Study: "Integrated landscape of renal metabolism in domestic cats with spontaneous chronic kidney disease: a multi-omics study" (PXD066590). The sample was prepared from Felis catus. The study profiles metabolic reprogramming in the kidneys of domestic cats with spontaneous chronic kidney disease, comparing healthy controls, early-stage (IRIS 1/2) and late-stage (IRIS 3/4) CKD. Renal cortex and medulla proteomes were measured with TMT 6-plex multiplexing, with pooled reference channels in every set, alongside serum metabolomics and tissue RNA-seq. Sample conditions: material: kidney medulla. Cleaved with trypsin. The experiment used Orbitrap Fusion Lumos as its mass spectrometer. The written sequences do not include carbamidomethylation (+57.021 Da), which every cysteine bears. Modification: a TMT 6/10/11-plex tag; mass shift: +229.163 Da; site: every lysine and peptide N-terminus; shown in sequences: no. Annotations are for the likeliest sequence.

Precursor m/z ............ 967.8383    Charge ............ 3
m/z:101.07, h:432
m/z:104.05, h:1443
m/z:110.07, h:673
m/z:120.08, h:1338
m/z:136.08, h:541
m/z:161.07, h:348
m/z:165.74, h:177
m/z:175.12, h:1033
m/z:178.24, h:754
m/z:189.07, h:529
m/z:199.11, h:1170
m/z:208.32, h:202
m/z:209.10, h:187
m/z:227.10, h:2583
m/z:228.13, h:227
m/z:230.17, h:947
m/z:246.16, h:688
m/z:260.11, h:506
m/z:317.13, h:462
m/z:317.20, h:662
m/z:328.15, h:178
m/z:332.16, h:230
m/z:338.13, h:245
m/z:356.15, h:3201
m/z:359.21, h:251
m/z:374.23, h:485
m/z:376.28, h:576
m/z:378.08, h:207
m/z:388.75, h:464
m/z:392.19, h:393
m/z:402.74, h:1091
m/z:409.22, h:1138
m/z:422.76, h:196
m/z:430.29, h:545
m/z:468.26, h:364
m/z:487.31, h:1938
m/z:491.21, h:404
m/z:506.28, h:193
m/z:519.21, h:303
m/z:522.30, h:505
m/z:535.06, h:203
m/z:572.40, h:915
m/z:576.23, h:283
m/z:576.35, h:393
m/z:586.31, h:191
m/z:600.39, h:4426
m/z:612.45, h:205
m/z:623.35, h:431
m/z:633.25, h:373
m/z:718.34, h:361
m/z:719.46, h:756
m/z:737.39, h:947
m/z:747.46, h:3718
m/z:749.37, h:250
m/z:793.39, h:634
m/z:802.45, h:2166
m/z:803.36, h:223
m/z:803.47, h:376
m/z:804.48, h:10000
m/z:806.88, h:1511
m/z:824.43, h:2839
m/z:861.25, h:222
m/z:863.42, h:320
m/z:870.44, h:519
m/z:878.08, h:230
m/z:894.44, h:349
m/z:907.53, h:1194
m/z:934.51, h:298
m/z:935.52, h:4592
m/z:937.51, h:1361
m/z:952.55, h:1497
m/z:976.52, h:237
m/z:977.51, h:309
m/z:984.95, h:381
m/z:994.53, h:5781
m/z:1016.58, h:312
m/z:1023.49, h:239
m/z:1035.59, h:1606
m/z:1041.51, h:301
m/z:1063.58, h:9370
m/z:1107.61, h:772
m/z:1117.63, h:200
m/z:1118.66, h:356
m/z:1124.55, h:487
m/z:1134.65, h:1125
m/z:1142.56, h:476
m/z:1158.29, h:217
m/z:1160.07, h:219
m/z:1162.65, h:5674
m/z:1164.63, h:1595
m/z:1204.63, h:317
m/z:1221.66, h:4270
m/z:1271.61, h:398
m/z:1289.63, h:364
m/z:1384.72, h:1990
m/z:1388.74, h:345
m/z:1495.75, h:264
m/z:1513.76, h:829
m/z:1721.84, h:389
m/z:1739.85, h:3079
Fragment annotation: y1 +R at 175.12; y2 +A at 246.16; y3 +Y at 409.22; y4 +L at 522.30; y5 +T at 623.35; y6 +N at 737.39; y7 +S at 824.43; y8 +L at 937.51; y9 +G at 994.53; y10 +L at 1107.61; y11 +G at 1164.63; y12 +G at 1221.66; y13 +Y at 1384.72; y14 +E at 1513.76; y16 +PE at 1739.85; y16^2+ at 870.44; b1 +S at 317.20; b2 +L at 430.29; b3 +G at 487.31; b4 +L at 600.39; b5 +F at 747.46; b6 +G at 804.48; b7 +M at 935.52; b8 +Q at 1063.58; b9 +V at 1162.65; b11 +PE at 1388.74; y3-NH3 at 392.19; y9-H2O at 976.52; y9-NH3 at 977.51; y12-NH3 at 1204.63; y14-H2O at 1495.75; y16-H2O at 1721.84; y21-H2O^2+ at 1142.56; a4 at 572.40; a5 at 719.46; a7 at 907.53; a8 at 1035.59; a9 at 1134.65; internal GM-CO at 161.07; internal GM at 189.07; internal PE-CO at 199.11; internal PE at 227.10; internal QV at 228.13; internal MQ at 260.11; internal GMQ at 317.13; internal PEE-H2O at 338.13; internal PEE at 356.15; internal PEEY at 519.21; internal PEEYG at 576.23; internal PEEYGG at 633.25; immonium Q at 101.07; immonium M at 104.05; immonium F at 120.08; immonium Y at 136.08; intact tag at 230.17
Rank 1: SLGLFGMQVPEEYGGLGLSNTLYAR
Match confidence: 0.99
Modifications: only the fixed ones
Elemental formula: C128[13C]4H206N31[15N]O39S
Calculated monoisotopic mass: 2900.4945 Da
Precursor error: -0.5 ppm
Intensity explained: 82%
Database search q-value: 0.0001
Source protein: Acyl-CoA dehydrogenase family member 9 (ACAD9, A0ABI7WV24)
Position in protein: 103-127
Neutral mass: 2900.493 Da
Residues whose order the peaks leave open: P10-E11